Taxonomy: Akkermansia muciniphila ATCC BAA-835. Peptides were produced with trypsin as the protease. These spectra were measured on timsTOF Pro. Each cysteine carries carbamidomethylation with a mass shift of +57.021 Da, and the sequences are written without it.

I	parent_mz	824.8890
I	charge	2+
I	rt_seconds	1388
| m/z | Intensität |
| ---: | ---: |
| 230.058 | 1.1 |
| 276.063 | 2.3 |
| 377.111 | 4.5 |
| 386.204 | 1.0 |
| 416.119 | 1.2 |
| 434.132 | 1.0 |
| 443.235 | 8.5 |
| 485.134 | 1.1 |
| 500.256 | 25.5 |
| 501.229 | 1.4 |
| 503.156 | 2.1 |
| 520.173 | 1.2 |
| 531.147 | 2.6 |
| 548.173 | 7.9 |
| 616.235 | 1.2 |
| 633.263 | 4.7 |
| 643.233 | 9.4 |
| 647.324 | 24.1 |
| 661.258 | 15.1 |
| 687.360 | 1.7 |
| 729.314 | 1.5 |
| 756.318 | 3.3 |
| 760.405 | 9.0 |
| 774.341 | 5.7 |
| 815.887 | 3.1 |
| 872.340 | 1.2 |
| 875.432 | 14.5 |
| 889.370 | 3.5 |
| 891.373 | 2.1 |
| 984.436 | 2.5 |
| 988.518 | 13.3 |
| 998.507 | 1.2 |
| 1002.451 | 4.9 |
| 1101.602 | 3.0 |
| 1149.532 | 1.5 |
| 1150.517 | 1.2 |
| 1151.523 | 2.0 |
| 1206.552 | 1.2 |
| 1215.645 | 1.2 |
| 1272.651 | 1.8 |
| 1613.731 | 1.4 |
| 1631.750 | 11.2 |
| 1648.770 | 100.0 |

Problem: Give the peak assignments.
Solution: 443.235: y4, 500.256: y5, 647.324: y6, 760.405: y7, 875.432: y8, 988.518: y9, 1101.602: y10, 1215.645: y11, 687.360: y13(2+), 276.063: b2, 377.111: b3, 434.132: b4, 548.173: b5, 661.258: b6, 774.341: b7, 889.370: b8, 1002.451: b9, 1206.552: b11, 416.119: b4-H2O, 531.147: b5-NH3, 872.340: b8-NH3, 984.436: b9-H2O, 633.263: a6, 815.887: prec-H2O(2+), 1648.770: prec, 386.204: int. TGNI

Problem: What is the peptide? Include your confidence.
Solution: CDTGNILDIFGPGNR
Confidence: 99%

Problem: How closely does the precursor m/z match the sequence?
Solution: With a calculated m/z of 824.8910, the error comes to -2.5 ppm.

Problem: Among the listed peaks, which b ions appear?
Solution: b2, b3, b4, b5, b6, b7, b8, b9 and b11.